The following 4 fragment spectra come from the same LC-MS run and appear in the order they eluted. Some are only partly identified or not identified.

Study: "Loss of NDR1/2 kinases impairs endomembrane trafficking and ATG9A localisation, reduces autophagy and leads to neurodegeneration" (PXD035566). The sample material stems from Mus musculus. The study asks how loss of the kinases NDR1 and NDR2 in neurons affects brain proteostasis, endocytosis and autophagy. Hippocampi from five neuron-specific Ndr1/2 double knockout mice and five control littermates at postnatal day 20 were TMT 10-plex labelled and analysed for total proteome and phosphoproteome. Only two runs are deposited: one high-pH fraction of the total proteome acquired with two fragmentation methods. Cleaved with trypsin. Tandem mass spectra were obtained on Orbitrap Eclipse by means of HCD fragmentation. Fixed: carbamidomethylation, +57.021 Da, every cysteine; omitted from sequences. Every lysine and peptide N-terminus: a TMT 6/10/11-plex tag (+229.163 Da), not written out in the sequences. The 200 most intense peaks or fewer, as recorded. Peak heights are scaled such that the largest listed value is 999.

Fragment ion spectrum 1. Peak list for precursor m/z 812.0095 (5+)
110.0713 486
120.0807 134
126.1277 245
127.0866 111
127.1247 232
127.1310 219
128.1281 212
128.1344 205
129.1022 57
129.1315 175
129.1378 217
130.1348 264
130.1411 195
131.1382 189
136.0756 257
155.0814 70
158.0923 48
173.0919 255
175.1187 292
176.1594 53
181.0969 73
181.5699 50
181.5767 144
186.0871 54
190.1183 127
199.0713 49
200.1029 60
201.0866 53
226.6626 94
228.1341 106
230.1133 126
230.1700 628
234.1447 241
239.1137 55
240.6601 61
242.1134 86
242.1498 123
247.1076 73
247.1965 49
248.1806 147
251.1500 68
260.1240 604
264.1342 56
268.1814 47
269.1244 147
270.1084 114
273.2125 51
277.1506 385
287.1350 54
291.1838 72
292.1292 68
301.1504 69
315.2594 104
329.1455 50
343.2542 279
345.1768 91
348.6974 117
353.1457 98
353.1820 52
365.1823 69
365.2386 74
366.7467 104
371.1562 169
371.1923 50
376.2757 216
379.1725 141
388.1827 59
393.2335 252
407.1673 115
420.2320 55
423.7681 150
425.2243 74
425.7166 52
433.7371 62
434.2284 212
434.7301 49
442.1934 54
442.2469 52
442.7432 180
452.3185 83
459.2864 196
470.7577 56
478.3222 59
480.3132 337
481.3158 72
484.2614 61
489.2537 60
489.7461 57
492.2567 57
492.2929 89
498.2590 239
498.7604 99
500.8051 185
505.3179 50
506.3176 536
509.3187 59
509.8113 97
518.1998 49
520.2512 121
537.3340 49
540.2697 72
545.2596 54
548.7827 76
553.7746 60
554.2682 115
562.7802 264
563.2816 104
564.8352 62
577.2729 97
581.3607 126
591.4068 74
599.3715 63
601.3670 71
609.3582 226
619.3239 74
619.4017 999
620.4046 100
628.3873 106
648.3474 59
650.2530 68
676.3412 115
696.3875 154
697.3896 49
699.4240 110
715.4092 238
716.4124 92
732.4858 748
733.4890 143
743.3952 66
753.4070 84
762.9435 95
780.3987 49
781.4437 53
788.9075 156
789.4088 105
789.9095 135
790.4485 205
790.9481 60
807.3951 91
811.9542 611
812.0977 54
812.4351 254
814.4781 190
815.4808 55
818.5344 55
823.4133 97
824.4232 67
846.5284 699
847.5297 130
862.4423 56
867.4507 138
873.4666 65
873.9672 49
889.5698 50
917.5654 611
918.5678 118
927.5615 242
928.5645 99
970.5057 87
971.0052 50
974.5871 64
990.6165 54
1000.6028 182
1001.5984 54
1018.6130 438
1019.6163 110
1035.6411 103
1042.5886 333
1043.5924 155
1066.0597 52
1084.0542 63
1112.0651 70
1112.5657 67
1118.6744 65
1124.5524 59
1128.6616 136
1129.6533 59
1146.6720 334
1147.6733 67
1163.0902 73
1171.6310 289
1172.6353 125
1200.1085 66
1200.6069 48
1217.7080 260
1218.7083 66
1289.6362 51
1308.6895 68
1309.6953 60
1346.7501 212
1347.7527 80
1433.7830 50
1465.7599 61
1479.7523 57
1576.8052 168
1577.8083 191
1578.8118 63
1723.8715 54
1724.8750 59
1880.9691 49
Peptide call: LHTN(deam)GNQELQYQPGDHLGVFPGNHEDLVNALIER isolated at M+1 - 90%
PTMs: deamidation on N4
Theoretical neutral mass: 4054.0136 Da
Backbone bonds with an ion: 21 of 33
Protein match: Nitric oxide synthase 1 (Nos1, Q9Z0J4)
Location: 1017-1050
Protein's organism: Mus musculus
Residues the ladder does not order: Q10-Q12, P13-V19, G22-N23, A30-E33
Peaks accounted for: 230.1700 [tag ion]; 110.0713 [imm(H)]; 480.3132 [b2]; 1042.5886 [y9]; 175.1187 [y1]; 1171.6310 [y10]; 343.2542 [b1]; 130.1348 [reporter ion]; 562.7802 [b8^2]; 136.0756 [imm(Y)]; 126.1277 [reporter ion]; 927.5615 [y8]; 498.2590 [b7^2]; 715.4092 [y6]; 127.1247 [reporter ion]; 127.1310 [reporter ion]; 129.1378 [reporter ion]; 128.1281 [reporter ion]; 434.2284 [b6^2]; 128.1344 [reporter ion]; 130.1411 [reporter ion]; 1577.8083 [y14 iso1]; 814.4781 [y7]; 131.1382 [reporter ion]; 129.1315 [reporter ion]; 1576.8052 [y14]; 788.9075 [y14^2]; 1043.5924 [y9 iso1]; 696.3875 [b4]; 269.1244 [internal PGN]; 867.4507 [b6]; 789.9095 [y14^2 iso2]; 120.0807 [imm(F)]; 581.3607 [b3]; 1172.6353 [y10 iso1]; 520.2512 [internal PGDHL]; 348.6974 [b4^2]; 407.1673 [internal PGDH]; 554.2682 [b8-NH3^2]; 270.1084 [internal PGD]; 789.4088 [y14^2 iso1]; 563.2816 [b8^2 iso1]; 315.2594 [a1]; 928.5645 [y8 iso1]; 498.7604 [b7^2 iso1]; 577.2729 [internal PGDHLG]; 716.4124 [y6 iso1]; 753.4070 [b5]; 452.3185 [a2]; 619.3239 [b9^2]; 425.2243 [b6-H2O^2]; 291.1838 [b3^2]; 481.3158 [b2 iso1]; 601.3670 [y5]; 1308.6895 [y11]; 650.2530 [internal PGNHED]; 1200.1085 [y22^2]; 1578.8118 [y14 iso2]; 240.6601 [b2^2]; 553.7746 [b8-H2O^2]; 489.2537 [b7-H2O^2]; 1309.6953 [y11 iso1]; 1724.8750 [y15 iso1]; 1124.5524 [b8]; 1479.7523 [y13]; 489.7461 [b7-NH3^2]; 862.4423 [y15^2]; 815.4808 [y7 iso1]; 287.1350 [y2-NH3]; 1723.8715 [y15]; 353.1820 [internal QEL-H2O]; 425.7166 [b6-NH3^2]; 371.1923 [internal QEL]; 780.3987 [y14-NH3^2]; 434.7301 [b6^2 iso1]; 697.3896 [b4 iso1]; 1200.6069 [y22^2 iso1]; 158.0923 [y1-NH3]

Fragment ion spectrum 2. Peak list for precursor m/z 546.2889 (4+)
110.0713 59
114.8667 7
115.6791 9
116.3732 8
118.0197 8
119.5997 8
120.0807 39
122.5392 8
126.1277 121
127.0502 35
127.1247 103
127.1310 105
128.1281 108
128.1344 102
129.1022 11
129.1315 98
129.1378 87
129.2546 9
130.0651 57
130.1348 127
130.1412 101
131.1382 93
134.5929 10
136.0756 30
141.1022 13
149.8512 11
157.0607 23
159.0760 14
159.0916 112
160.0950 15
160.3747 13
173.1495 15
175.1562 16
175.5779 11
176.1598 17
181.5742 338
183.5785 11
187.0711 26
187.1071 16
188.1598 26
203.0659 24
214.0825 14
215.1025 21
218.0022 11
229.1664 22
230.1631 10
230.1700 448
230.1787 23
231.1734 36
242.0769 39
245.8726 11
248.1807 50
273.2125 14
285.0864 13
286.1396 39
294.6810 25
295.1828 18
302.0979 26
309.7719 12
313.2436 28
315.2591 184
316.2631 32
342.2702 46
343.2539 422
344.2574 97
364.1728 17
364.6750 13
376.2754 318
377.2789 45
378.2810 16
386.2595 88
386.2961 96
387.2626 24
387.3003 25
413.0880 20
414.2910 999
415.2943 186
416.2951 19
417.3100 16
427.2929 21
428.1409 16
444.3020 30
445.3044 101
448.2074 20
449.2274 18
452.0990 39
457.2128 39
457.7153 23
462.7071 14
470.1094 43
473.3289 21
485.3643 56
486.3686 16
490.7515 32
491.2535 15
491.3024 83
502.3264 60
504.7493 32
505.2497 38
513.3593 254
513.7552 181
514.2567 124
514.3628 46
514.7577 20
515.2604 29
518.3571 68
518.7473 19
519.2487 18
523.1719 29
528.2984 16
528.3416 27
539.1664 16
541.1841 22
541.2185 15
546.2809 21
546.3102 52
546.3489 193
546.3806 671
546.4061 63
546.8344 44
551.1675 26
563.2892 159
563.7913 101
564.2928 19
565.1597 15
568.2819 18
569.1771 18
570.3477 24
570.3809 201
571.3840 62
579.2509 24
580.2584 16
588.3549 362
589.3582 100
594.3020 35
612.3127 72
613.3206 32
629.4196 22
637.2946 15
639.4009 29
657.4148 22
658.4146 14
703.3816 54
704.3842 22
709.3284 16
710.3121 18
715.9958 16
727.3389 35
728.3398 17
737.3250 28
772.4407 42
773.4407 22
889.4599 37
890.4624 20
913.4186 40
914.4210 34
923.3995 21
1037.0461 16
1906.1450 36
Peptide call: IAVGSDADVVIWDPDK + an aluminium ion in place of three protons (+23.958 Da) (site open) - 90%
Protein match: Dihydropyrimidinase-related protein 1 (Crmp1, P97427)
Location: 401-416
Protein's organism: Mus musculus
Peaks accounted for: 414.2910 [b2]; 230.1700 [tag ion]; 343.2539 [b1]; 588.3549 [y3]; 376.2754 [y1]; 513.3593 [b3]; 570.3809 [b4]; 415.2943 [b2 iso1]; 315.2591 [a1]; 513.7552 [y6^2]; 563.2892 [y7^2]; 130.1348 [reporter ion]; 514.2567 [y6^2 iso1]; 126.1277 [reporter ion]; 159.0916 [imm(W)]; 128.1281 [reporter ion]; 127.1310 [reporter ion]; 127.1247 [reporter ion]; 128.1344 [reporter ion]; 130.1412 [reporter ion]; 563.7913 [y7^2 iso1]; 589.3582 [y3 iso1]; 129.1315 [reporter ion]; 344.2574 [b1 iso1]; 386.2961 [a2]; 131.1382 [reporter ion]; 129.1378 [reporter ion]; 491.3024 [y2]; 571.3840 [b4 iso1]; 485.3643 [a3]; 514.3628 [b3 iso1]; 377.2789 [y1 iso1]; 772.4407 [b6]; 913.4186 [y5]; 286.1396 [internal ADV]; 457.2128 [y5^2]; 505.2497 [y6-H2O^2 iso1]; 231.1734 [tag ion iso1]; 727.3389 [y4]; 914.4210 [y5 iso1]; 504.7493 [y6-H2O^2]; 316.2631 [a1 iso1]; 639.4009 [b5-H2O]; 187.0711 [internal DA]; 302.0979 [internal DAD]; 294.6810 [y3^2]; 387.3003 [a2 iso1]; 570.3477 [y3-H2O]; 203.0659 [internal SD]; 457.7153 [y5^2 iso1]; 773.4407 [b6 iso1]; 657.4148 [b5]; 629.4196 [a5]; 215.1025 [internal DV]; 514.7577 [y6^2 iso2]; 448.2074 [y5-H2O^2]; 416.2951 [b2 iso2]; 564.2928 [y7^2 iso2]; 710.3121 [y4-NH3]; 295.1828 [y3^2 iso1]; 728.3398 [y4 iso1]; 364.1728 [y4^2]; 709.3284 [y4-H2O]; 187.1071 [internal DV-CO]; 378.2810 [y1 iso2]; 486.3686 [a3 iso1]; 160.0950 [imm(W) iso1]; 159.0760 [internal DA-CO]; 658.4146 [b5 iso1]; 364.6750 [y4^2 iso1]

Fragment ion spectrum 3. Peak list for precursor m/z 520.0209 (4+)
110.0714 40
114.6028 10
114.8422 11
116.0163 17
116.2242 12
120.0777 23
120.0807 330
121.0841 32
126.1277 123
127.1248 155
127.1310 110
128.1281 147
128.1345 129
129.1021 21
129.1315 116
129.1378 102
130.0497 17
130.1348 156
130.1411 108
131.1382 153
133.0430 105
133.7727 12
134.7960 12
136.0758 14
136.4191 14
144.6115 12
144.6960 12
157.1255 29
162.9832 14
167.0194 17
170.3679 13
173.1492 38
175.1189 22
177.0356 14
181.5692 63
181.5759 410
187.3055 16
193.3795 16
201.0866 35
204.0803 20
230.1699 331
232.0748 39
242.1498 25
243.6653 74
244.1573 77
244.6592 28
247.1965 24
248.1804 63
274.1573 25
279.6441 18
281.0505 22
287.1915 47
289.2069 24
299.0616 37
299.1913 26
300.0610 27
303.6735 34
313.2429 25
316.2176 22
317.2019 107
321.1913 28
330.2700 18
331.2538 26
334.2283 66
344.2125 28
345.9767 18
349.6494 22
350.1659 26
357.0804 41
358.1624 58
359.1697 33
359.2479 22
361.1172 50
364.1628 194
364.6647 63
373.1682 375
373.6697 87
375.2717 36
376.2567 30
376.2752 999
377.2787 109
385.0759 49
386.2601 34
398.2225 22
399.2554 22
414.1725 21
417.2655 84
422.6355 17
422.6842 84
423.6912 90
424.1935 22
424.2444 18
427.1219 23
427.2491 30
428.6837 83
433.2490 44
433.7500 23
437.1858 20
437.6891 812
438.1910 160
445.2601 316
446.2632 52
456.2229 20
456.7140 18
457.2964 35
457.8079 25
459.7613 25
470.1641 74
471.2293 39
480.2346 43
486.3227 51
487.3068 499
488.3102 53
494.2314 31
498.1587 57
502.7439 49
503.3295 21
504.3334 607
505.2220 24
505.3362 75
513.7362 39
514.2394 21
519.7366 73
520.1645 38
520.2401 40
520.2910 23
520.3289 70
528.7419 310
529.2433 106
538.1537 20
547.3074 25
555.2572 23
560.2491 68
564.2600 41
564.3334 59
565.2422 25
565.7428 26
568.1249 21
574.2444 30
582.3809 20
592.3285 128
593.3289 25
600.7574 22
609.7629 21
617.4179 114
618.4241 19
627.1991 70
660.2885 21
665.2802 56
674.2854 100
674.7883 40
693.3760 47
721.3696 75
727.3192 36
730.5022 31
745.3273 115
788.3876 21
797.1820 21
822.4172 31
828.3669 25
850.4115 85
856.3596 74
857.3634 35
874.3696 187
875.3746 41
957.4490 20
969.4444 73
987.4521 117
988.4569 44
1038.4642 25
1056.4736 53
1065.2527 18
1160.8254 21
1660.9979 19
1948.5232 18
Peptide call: SQFEELCAELLQK + an aluminium ion in place of three protons (+23.958 Da) (site open) - 90%
Protein match: Heat shock protein 105 kDa (Hsph1, Q61699)
Location: 304-316
Protein's organism: Mus musculus
Peaks accounted for: 376.2752 [y1]; 504.3334 [y2]; 487.3068 [y2-NH3]; 230.1699 [tag ion]; 120.0807 [imm(F)]; 445.2601 [b2]; 874.3696 [b5]; 130.1348 [reporter ion]; 127.1248 [reporter ion]; 131.1382 [reporter ion]; 128.1281 [reporter ion]; 128.1345 [reporter ion]; 592.3285 [b3]; 126.1277 [reporter ion]; 987.4521 [b6]; 129.1315 [reporter ion]; 745.3273 [b4]; 617.4179 [y3]; 127.1310 [reporter ion]; 377.2787 [y1 iso1]; 130.1411 [reporter ion]; 317.2019 [b1]; 133.0430 [imm(C(cam))]; 129.1378 [reporter ion]; 417.2655 [a2]; 244.1573 [y2-NH3^2]; 505.3362 [y2 iso1]; 856.3596 [b5-H2O]; 969.4444 [b6-H2O]; 564.3334 [a3]; 488.3102 [y2-NH3 iso1]; 446.2632 [b2 iso1]; 486.3227 [y2-H2O]; 361.1172 [internal CAE]; 988.4569 [b6 iso1]; 875.3746 [b5 iso1]; 232.0748 [internal CA]; 727.3192 [b4-H2O]; 857.3634 [b5-H2O iso1]; 201.0866 [internal AE]; 121.0841 [imm(F) iso1]; 730.5022 [y4]; 427.2491 [b2-H2O]; 244.6592 [y2-NH3^2 iso1]; 593.3289 [b3 iso1]; 242.1498 [internal LQ]; 289.2069 [a1]; 359.2479 [y1-NH3]; 204.0803 [internal CA-CO]; 618.4241 [y3 iso1]

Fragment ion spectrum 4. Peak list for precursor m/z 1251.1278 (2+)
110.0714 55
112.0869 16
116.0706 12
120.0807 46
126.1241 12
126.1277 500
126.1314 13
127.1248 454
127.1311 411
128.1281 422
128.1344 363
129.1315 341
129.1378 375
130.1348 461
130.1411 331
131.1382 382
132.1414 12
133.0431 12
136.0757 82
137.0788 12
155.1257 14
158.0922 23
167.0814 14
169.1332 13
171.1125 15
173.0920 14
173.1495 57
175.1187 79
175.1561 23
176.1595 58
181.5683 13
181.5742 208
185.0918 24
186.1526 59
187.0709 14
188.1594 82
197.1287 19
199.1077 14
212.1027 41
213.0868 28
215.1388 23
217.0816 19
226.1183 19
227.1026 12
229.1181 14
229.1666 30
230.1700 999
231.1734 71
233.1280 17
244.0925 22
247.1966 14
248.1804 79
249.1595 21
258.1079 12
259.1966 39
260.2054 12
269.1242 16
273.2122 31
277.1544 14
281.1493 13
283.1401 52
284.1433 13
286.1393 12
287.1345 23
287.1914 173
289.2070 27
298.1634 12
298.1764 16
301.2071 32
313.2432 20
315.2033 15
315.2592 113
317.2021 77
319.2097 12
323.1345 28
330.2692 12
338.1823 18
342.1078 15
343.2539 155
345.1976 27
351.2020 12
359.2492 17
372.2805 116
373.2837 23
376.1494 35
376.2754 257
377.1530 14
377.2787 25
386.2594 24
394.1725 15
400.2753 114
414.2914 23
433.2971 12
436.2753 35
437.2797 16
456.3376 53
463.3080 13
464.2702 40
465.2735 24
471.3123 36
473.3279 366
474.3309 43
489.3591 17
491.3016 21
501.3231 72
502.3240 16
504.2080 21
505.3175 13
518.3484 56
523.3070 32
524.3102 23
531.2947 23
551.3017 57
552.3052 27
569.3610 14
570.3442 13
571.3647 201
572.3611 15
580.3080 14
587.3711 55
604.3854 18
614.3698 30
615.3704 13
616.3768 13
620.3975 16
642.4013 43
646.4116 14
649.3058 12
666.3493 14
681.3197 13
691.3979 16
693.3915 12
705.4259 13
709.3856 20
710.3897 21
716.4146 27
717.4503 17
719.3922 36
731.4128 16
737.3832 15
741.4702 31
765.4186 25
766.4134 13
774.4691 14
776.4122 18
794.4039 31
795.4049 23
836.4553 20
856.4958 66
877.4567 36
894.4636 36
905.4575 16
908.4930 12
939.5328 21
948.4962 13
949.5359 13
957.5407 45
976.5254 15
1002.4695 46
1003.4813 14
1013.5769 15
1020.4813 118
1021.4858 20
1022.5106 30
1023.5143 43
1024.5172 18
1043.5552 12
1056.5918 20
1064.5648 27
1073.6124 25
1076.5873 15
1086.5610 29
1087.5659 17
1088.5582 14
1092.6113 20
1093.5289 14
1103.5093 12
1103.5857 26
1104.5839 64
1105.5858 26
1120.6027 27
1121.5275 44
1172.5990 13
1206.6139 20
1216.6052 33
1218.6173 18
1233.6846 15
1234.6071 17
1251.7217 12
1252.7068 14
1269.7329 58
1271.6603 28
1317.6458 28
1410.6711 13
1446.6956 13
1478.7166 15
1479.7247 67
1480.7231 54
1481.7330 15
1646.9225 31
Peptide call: SFSWGIDPYDQPNAIYIER isolated at M+1 - 65%
Peaks accounted for: 230.1700 [tag ion]; 126.1277 [reporter ion]; 130.1348 [reporter ion]; 127.1248 [reporter ion]; 128.1281 [reporter ion]; 127.1311 [reporter ion]; 131.1382 [reporter ion]; 129.1378 [reporter ion]; 128.1344 [reporter ion]; 129.1315 [reporter ion]; 130.1411 [reporter ion]; 136.0757 [imm(Y)]; 175.1187 [y1]; 317.2021 [b1]; 231.1734 [tag ion iso1]; 1479.7247 [y12 iso1]; 1104.5839 [y9 iso1]; 551.3017 [b3]; 1480.7231 [y12 iso2]; 120.0807 [imm(F)]; 1023.5143 [b7 iso1]; 464.2702 [b2]; 436.2753 [a2]; 523.3070 [a3]; 794.4039 [b5]; 1022.5106 [b7]; 1086.5610 [y9-NH3]; 289.2070 [a1]; 552.3052 [b3 iso1]; 1103.5857 [y9]; 1105.5858 [y9 iso2]; 465.2735 [b2 iso1]; 158.0922 [y1-NH3]; 795.4049 [b5 iso1]; 287.1345 [y2-NH3]; 524.3102 [a3 iso1]; 710.3897 [a4 iso1]; 709.3856 [a4]; 1218.6173 [y10]; 1024.5172 [b7 iso2]; 1087.5659 [y9-NH3 iso1]; 437.2797 [a2 iso1]; 112.0869 [imm(R-NH3)]; 1481.7330 [y12 iso3]; 737.3832 [b4]; 1478.7166 [y12]; 580.3080 [y4]; 126.1314 [reporter ion]; 766.4134 [a5]; 693.3915 [y5]; 126.1241 [reporter ion]; 132.1414 [reporter ion iso1]; 137.0788 [imm(Y) iso1]